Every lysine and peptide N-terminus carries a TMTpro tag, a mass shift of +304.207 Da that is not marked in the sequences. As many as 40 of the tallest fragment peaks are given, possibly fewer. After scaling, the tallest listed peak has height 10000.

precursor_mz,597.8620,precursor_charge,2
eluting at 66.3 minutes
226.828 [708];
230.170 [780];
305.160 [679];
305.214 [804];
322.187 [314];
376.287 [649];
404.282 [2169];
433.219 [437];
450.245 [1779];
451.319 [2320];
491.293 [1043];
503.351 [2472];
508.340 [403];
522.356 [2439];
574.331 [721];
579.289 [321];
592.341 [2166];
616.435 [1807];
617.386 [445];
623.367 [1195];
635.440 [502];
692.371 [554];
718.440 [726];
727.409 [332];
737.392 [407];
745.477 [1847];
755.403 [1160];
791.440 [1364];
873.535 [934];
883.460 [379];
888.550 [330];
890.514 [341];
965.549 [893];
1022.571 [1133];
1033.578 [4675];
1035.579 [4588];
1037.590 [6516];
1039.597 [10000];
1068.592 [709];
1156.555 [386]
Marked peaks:
mz,ion
305.160,y(2)-NH3
305.214,whole tag
322.187,y(2)
376.287,a(1)
404.282,b(1)
433.219,y(3)-NH3
450.245,y(3)
503.351,b(2)
579.289,y(4)
616.435,b(3)
692.371,y(5)
745.477,b(4)
791.440,y(6)
873.535,b(5)
Interpretation: VVLEQFR
Reliability: near certain, 99%
Also possible: none close
Elemental formula: C49[13C]7H92N12[15N]2O14 | Precursor error: +0.1 ppm | Cleavages seen: 5 of 6 | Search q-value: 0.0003 | Observed mass: 1193.709 Da | Order taken from the database: F6-R7
Probably mixed in: WTYQGTDLAK (3+, m/z 597.67): y(1) 451.319, y(2) 522.356, b(2) 592.341, y(3) 635.440, b(3) 755.403, b(4) 883.460, b(7) 1156.555

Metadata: Protein cleavage by trypsin. Which instrument? Orbitrap Fusion Lumos.